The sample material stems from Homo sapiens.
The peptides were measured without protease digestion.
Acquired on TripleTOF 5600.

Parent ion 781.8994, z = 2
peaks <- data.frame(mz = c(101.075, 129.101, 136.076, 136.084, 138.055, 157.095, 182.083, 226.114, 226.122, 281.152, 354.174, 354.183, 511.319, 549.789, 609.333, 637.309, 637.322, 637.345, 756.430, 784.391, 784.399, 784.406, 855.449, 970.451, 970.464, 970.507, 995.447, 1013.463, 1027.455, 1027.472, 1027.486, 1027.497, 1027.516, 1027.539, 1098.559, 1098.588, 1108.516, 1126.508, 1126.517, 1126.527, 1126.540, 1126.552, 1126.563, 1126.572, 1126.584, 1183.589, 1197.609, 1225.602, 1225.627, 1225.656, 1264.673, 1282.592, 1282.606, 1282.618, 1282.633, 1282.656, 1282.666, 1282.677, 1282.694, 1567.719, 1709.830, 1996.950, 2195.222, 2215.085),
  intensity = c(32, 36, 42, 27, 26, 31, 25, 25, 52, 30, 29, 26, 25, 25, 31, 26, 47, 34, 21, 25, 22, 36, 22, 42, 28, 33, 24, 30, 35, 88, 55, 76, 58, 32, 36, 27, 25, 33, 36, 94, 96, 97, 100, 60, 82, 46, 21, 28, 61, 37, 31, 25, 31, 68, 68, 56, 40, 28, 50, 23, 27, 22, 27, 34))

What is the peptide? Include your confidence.
LDTLGHFADGVVGVY
How sure: secure, 99%

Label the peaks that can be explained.
y1 = 182.083, y2 = 281.152, b6 = 637.322, b7 = 784.399, b8 = 855.449, b9 = 970.464, b10 = 1027.486, b11 = 1126.552, b12 = 1225.627, b13 = 1282.633, b11-H2O = 1108.516, b13-H2O = 1264.673, a6 = 609.333, a11 = 1098.559, imm. Y = 136.076

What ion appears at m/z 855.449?
m/z 855.449 is due to b8, that is, the first 8 residues (LDTLGHFA), charge 1+.

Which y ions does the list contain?
y1 and y2.

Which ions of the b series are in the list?
b6, b7, b8, b9, b10, b11, b12 and b13.

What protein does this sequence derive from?
Polypeptide N-acetylgalactosaminyltransferase 2 (GALNT2, Q10471), residues 457 to 471.